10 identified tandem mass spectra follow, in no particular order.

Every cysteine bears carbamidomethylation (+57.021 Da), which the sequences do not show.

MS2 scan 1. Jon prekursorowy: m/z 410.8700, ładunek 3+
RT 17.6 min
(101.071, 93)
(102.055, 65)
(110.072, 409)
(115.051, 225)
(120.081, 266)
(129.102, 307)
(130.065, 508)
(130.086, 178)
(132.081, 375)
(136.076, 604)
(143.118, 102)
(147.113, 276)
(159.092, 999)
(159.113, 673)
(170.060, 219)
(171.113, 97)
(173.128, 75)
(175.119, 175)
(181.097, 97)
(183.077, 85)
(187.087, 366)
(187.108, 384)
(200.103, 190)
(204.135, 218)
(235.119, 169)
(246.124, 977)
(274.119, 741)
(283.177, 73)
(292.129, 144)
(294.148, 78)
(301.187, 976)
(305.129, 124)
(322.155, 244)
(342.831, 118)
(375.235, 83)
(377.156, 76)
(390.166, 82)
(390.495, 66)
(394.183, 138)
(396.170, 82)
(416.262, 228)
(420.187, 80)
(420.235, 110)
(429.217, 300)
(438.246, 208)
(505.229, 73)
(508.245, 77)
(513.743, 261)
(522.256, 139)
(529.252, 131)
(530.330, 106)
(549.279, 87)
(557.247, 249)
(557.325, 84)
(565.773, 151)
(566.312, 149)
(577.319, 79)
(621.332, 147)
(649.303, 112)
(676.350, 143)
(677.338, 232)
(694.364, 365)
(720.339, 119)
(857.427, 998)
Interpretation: VSWYQQHPGK as its M+1 isotope
Reliability: 0.90
PTMs: none
Elemental formula: C57H80N16O15
Matched intensity: 67%
Peak annotations:
147.113,y1 +K
204.135,y2 +G
301.187,y3 +P
438.246,y4 +H
694.364,y6 +QQ
857.427,y7 +Y
429.217,y7++
522.256,y8++ +W
565.773,y9++ +S
187.108,b2 +VS
513.743,b8++
129.102,y1-H2O
130.086,y1-NH3
283.177,y3-H2O
420.235,y4-H2O
549.279,y5-NH3
677.338,y6-NH3
505.229,b8-NH3++
159.113,a2
235.119,internal-HP
246.124,internal-SW-CO
274.119,internal-SW
292.129,internal-YQ
394.183,internal-QQH
420.187,internal-YQQ
557.247,internal-YQQH
101.071,immonium Q
110.072,immonium H
136.076,immonium Y
159.092,immonium W

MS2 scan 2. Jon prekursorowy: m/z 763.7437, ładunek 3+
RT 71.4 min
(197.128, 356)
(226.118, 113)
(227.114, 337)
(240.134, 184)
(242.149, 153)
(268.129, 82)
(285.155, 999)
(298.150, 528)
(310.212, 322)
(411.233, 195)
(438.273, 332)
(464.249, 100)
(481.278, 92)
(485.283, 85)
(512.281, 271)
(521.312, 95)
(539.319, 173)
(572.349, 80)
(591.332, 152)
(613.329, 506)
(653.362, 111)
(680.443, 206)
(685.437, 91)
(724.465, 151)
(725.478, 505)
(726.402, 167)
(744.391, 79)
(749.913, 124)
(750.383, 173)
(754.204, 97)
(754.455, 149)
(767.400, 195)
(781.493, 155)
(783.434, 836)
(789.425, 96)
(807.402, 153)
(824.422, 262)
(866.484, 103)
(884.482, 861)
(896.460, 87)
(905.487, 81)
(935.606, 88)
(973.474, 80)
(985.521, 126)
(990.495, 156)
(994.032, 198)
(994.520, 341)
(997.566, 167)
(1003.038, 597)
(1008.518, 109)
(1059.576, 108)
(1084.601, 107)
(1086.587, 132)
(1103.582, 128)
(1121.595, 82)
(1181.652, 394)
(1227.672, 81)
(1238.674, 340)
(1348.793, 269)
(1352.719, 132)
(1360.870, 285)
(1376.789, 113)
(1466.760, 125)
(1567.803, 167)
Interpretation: [Carbamyl]-QIPVLQTNNGPSLTGLTTIAAH
Reliability: 0.99
PTMs: carbamylation on the N-terminus
Elemental formula: C99H165N29O33
Matched intensity: 65%
Peak annotations:
227.114,y2 +AH
298.150,y3 +A
411.233,y4 +I
512.281,y5 +T
613.329,y6 +T
783.434,y8 +GL
884.482,y9 +T
997.566,y10 +L
1084.601,y11 +S
1181.652,y12 +P
591.332,y12++
1238.674,y13 +G
1352.719,y14 +N
1466.760,y15 +N
1567.803,y16 +T
1003.038,y20++
1059.576,y21++ +I
285.155,b2 +[Carbamyl]-QI
481.278,b4 +PV
896.460,y18-NH3++
994.032,y20-H2O++
994.520,y20-NH3++
268.129,b2-NH3
464.249,b4-NH3
197.128,internal-PV
242.149,internal-LQ
310.212,internal-IPV
438.273,internal-PVLQ
539.319,internal-PVLQT
653.362,internal-PVLQTN

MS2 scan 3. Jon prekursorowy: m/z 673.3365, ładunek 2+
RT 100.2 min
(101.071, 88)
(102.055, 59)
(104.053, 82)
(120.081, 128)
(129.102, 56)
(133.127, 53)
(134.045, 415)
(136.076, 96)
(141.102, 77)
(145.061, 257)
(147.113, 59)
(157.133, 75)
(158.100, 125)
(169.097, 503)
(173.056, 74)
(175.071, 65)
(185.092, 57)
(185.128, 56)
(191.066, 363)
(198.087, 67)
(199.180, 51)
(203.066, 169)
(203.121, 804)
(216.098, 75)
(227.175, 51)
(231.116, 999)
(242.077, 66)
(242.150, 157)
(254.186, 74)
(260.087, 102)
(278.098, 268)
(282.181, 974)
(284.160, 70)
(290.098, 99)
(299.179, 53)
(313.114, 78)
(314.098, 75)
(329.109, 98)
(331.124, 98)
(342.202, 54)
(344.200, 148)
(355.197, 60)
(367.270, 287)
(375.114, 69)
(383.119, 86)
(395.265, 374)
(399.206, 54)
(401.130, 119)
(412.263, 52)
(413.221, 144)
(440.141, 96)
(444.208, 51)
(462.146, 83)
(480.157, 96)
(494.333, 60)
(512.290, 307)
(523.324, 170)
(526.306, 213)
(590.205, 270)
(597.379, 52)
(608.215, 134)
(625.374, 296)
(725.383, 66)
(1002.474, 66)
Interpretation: MVIPALIQSDSGD
Reliability: 0.99
PTMs: none
Elemental formula: C57H96N14O21S
Matched intensity: 78%
Peak annotations:
134.045,y1 +D
191.066,y2 +G
278.098,y3 +S
480.157,y5 +SD
608.215,y6 +Q
1002.474,y10
231.116,b2 +MV
344.200,b3 +I
512.290,b5 +PA
625.374,b6 +L
173.056,y2-H2O
260.087,y3-H2O
375.114,y4-H2O
462.146,y5-H2O
590.205,y6-H2O
203.121,a2
597.379,a6
141.102,internal-PA-CO
145.061,internal-SG
157.133,internal-AL-CO
169.097,internal-PA
175.071,internal-SD-CO
185.128,internal-AL
198.087,internal-QS-H2O
199.180,internal-LI-CO
203.066,internal-SD
216.098,internal-QS
227.175,internal-LI
242.150,internal-IQ
282.181,internal-IPA
290.098,internal-SDS
313.114,internal-QSD-H2O
331.124,internal-QSD
395.265,internal-IPAL
444.208,internal-IQSD
523.324,internal-PALIQ
101.071,immonium Q
104.053,immonium M

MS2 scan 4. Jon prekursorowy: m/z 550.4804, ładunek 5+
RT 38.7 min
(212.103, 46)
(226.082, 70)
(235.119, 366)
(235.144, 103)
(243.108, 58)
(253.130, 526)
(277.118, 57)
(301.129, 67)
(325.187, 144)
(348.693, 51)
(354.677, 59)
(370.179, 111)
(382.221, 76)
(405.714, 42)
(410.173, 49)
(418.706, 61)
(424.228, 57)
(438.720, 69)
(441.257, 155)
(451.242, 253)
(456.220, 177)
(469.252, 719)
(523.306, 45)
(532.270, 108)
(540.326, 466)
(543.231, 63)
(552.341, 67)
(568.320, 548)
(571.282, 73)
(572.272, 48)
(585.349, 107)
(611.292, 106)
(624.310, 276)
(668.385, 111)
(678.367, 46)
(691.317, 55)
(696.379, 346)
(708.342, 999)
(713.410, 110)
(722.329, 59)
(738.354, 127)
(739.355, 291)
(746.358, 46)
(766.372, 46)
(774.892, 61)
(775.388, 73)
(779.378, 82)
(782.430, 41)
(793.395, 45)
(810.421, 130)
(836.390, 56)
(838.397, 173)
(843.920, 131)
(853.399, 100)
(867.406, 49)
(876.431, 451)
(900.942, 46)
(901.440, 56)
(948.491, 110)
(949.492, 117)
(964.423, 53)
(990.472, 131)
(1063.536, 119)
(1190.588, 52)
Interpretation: RPAGSVQNPVYHNQPLNPAPSRDPH
Reliability: 0.99
PTMs: none
Elemental formula: C119H182N40O36
Matched intensity: 75%
Peak annotations:
253.130,y2 +PH
611.292,y5 +SRD
708.342,y6 +P
354.677,y6++
779.378,y7 +A
876.431,y8 +P
438.720,y8++
990.472,y9 +N
382.221,b4
469.252,b5 +S
568.320,b6 +V
696.379,b7 +Q
348.693,b7++
810.421,b8 +N
405.714,b8++
774.892,b14++
235.119,y2-H2O
691.317,y6-NH3
451.242,b5-H2O
678.367,b7-H2O
793.395,b8-NH3
766.372,b14-NH3++
441.257,a5
540.326,a6
668.385,a7
782.430,a8
212.103,internal-NP
243.108,internal-QN
301.129,internal-YH
325.187,internal-PLN
456.220,internal-PSRD
543.231,internal-YHNQ
624.310,internal-PAPSRD
739.355,internal-PVYHNQ
775.388,b14++ M+1

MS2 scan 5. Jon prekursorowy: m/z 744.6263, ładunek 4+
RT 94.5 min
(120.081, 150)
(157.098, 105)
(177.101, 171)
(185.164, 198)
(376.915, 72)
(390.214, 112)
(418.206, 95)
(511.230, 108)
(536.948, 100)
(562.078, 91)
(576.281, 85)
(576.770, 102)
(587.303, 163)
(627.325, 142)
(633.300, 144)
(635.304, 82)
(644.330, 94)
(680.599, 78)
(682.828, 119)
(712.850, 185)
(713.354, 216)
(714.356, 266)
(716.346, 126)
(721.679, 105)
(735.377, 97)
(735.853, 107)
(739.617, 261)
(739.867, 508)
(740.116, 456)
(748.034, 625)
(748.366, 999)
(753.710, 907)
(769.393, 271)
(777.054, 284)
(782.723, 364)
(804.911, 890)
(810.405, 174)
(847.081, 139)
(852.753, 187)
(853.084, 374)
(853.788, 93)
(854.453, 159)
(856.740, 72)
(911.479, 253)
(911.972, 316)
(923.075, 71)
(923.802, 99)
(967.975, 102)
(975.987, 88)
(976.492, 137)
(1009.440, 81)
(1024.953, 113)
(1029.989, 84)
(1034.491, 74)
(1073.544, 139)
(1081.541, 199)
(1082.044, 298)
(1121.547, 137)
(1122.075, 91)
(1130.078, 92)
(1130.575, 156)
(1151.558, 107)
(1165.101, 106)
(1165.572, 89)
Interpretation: [Acetyl]-FGGVQVSPPNENVAIHNPFRPWWER
Reliability: 0.90
PTMs: acetylation on the N-terminus
Elemental formula: C138H195N39O36
Matched intensity: 41%
Peak annotations:
587.303,y8++
644.330,y9++ +N
712.850,y10++ +H
769.393,y11++ +I
804.911,y12++ +A
536.948,y12+++
854.453,y13++ +V
975.987,y15++ +EN
1081.541,y17++ +PN
1130.078,y18++ +P
753.710,y18+++
782.723,y19+++ +S
911.479,b9
1121.547,y18-NH3++
740.116,precursor-H2O++++
120.081,immonium F
713.354,y10++ M+1
976.492,y15++ M+1
1082.044,y17++ M+1
1130.575,y18++ M+1

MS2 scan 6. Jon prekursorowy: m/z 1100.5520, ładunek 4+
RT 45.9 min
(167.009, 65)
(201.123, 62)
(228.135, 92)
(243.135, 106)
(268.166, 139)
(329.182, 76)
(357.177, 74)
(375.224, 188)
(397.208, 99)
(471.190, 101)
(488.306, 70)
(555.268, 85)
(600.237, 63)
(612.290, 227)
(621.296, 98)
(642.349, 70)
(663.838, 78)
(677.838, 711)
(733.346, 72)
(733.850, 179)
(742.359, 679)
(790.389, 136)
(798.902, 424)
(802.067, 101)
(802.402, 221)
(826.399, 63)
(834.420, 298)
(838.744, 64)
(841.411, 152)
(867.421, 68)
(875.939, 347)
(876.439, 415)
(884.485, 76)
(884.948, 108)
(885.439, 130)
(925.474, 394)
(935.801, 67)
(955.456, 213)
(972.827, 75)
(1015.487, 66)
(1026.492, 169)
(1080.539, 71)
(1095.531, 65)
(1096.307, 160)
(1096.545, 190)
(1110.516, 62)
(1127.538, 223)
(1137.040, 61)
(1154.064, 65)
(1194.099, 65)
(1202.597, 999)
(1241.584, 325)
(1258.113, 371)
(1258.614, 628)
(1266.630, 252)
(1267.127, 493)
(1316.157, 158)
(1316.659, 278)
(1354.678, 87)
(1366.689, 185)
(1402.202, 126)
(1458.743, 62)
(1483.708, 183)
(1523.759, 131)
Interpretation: [Gln->pyro-Glu]-QVMEEKLNATNIELATVQPGQNFHMFTKEELEEVIKDI
Reliability: 0.90
PTMs: cyclisation to pyroglutamate on the N-terminus
Elemental formula: C194H308N48O64S2
Matched intensity: 87%
Peak annotations:
375.224,y3 +KDI
488.306,y4 +I
1154.064,y19++
1202.597,y20++ +P
802.067,y20+++
1266.630,y21++ +Q
1316.157,y22++ +V
1366.689,y23++ +T
1402.202,y24++ +A
1458.743,y25++ +L
972.827,y25+++
471.190,b4
600.237,b5 +E
841.411,b7 +KL
955.456,b8 +N
1026.492,b9 +A
1127.538,b10 +T
1241.584,b11 +N
621.296,b11++
1354.678,b12 +I
677.838,b12++
1483.708,b13 +E
742.359,b13++
798.902,b14++ +L
834.420,b15++ +A
884.948,b16++ +T
1258.113,y21-NH3++
1110.516,b10-NH3
555.268,b10-H2O++
612.290,b11-H2O++
733.346,b13-H2O++
733.850,b13-NH3++
790.389,b14-NH3++
875.939,b16-H2O++
876.439,b16-NH3++
925.474,b17-H2O++
1096.307,precursor-NH3++++
201.123,internal-TV
228.135,internal-LN
243.135,internal-IE
329.182,internal-TNI
357.177,internal-NIE
802.402,y20+++ M+1
1258.614,y21-NH3++ M+1
1267.127,y21++ M+1
1316.659,y22++ M+1

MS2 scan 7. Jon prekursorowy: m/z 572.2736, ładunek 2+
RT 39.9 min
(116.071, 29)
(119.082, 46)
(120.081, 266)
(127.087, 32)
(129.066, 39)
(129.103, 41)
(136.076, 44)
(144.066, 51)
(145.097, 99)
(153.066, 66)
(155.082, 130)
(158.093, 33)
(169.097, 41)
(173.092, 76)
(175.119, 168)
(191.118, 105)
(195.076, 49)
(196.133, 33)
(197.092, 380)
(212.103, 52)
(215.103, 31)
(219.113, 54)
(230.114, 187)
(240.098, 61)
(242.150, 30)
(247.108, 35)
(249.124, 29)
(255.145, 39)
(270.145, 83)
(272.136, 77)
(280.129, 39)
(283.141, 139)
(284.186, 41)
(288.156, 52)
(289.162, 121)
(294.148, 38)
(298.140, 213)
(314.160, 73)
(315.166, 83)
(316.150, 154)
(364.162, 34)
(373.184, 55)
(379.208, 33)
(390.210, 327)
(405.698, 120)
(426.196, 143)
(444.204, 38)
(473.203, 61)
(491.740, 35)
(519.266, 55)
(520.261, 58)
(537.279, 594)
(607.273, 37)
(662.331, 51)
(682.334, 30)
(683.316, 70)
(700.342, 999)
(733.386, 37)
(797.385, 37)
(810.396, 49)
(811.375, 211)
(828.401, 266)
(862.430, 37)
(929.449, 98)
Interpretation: [Acetyl]-TATQYFTNR
Reliability: 0.99
PTMs: acetylation on the N-terminus
Elemental formula: C50H74N14O17
Matched intensity: 78%
Peak annotations:
175.119,y1 +R
289.162,y2 +N
390.210,y3 +T
537.279,y4 +F
700.342,y5 +Y
828.401,y6 +Q
929.449,y7 +T
144.066,b1 +[Acetyl]-T
215.103,b2 +A
316.150,b3 +T
444.204,b4 +Q
607.273,b5 +Y
158.093,y1-NH3
272.136,y2-NH3
373.184,y3-NH3
519.266,y4-H2O
682.334,y5-H2O
683.316,y5-NH3
810.396,y6-H2O
811.375,y6-NH3
405.698,y6-H2O++
491.740,y8-H2O++
197.092,b2-H2O
298.140,b3-H2O
426.196,b4-H2O
116.071,a1
288.156,a3
145.097,internal-AT-CO
155.082,internal-AT-H2O
173.092,internal-AT
212.103,internal-TQ-H2O
230.114,internal-TQ
249.124,internal-FT
120.081,immonium F
136.076,immonium Y

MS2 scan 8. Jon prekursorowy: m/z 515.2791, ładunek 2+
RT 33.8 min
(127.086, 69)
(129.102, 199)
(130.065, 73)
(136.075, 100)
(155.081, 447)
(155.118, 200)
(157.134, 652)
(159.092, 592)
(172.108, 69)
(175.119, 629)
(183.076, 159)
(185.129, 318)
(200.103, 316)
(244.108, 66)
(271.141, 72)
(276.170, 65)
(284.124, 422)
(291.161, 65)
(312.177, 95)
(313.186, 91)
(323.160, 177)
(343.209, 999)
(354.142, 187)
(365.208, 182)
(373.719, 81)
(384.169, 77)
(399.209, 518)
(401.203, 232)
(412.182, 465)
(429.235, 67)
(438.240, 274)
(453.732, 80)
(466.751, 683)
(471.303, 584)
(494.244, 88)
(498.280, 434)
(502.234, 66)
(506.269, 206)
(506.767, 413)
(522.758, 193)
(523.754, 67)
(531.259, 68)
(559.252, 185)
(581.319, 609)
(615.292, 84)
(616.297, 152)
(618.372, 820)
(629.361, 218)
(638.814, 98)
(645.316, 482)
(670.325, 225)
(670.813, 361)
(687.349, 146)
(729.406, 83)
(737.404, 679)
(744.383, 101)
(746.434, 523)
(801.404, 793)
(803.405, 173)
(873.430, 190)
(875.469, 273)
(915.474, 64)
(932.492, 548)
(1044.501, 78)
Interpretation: PGEQFKPAR
Reliability: 0.99
PTMs: none
Elemental formula: C46H72N14O13
Matched intensity: 48%
Peak annotations:
175.119,y1 +R
343.209,y3 +PA
471.303,y4 +K
618.372,y5 +F
746.434,y6 +Q
373.719,y6++
875.469,y7 +E
438.240,y7++
932.492,y8 +G
466.751,y8++
155.081,b2 +PG
284.124,b3 +E
412.182,b4 +Q
559.252,b5 +F
687.349,b6 +K
729.406,y6-NH3
365.208,y6-NH3++
429.235,y7-H2O++
915.474,y8-NH3
670.325,b6-NH3
127.086,a2
531.259,a5
506.269,precursor-H2O++
506.767,precursor-NH3++
276.170,internal-FK

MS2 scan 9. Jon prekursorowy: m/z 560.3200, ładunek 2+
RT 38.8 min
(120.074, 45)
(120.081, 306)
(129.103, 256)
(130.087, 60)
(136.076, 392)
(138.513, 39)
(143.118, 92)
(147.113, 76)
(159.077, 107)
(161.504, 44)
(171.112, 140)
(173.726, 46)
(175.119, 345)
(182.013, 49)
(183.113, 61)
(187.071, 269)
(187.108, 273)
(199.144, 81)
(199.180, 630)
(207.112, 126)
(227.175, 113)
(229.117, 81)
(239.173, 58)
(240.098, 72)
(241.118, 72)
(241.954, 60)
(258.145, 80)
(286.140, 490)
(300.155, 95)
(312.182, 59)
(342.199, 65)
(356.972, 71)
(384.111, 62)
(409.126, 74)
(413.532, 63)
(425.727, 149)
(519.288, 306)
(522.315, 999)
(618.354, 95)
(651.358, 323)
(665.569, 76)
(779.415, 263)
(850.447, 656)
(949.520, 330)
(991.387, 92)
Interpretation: AVVAQEPLHR
Reliability: 0.90
PTMs: none
Elemental formula: C49H82N16O14
Matched intensity: 42%
Peak annotations:
175.119,y1 +R
312.182,y2 +H
522.315,y4 +PL
651.358,y5 +E
779.415,y6 +Q
850.447,y7 +A
425.727,y7++
949.520,y8 +V
171.112,b2 +AV
143.118,a2
199.144,internal-VV

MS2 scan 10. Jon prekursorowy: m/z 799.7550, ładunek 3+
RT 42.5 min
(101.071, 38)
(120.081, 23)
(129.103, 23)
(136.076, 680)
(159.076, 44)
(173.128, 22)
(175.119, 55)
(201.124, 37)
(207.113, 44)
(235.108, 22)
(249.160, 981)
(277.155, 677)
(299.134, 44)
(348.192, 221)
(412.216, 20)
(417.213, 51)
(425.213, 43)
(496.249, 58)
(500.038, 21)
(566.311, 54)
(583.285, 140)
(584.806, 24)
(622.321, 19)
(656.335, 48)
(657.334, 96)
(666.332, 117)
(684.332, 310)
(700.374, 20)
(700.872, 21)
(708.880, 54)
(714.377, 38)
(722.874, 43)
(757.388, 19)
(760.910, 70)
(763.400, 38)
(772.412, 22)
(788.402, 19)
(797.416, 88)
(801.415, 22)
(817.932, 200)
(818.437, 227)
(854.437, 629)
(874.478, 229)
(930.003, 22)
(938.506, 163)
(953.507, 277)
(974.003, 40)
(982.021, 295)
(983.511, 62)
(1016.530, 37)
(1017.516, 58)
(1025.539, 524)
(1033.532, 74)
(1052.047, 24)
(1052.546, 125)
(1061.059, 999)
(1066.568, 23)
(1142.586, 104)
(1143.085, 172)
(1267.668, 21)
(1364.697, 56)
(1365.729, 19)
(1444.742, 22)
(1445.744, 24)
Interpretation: LYASSQLNRPNSLVGITSAYSR
Reliability: 0.99
PTMs: none
Elemental formula: C104H169N31O34
Matched intensity: 93%
Peak annotations:
175.119,y1 +R
425.213,y3 +YS
496.249,y4 +A
583.285,y5 +S
684.332,y6 +T
797.416,y7 +I
854.437,y8 +G
953.507,y9 +V
1267.668,y12 +NSL
760.910,y14++ +RP
817.932,y15++ +N
874.478,y16++ +L
938.506,y17++ +Q
982.021,y18++ +S
1025.539,y19++ +S
1061.059,y20++ +A
1142.586,y21++ +Y
277.155,b2 +LY
348.192,b3 +A
763.400,b7
1033.532,b9 +NR
666.332,b12++ +PNS
1444.742,b13 +L
722.874,b13++
772.412,b14++ +V
930.003,y17-NH3++
1052.047,y20-H2O++
1052.546,y20-NH3++
417.213,b4-H2O
1016.530,b9-NH3
657.334,b12-H2O++
714.377,b13-NH3++
249.160,a2
159.076,internal-AS
173.128,internal-SL-CO
201.124,internal-SL
207.113,internal-YA-CO
235.108,internal-YA
299.134,internal-PNS
412.216,internal-PNSL
101.071,immonium Q
136.076,immonium Y
818.437,y15++ M+1
1143.085,y21++ M+1
1445.744,b13 M+1

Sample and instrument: Biological source: Homo sapiens. Fragmentation: HCD.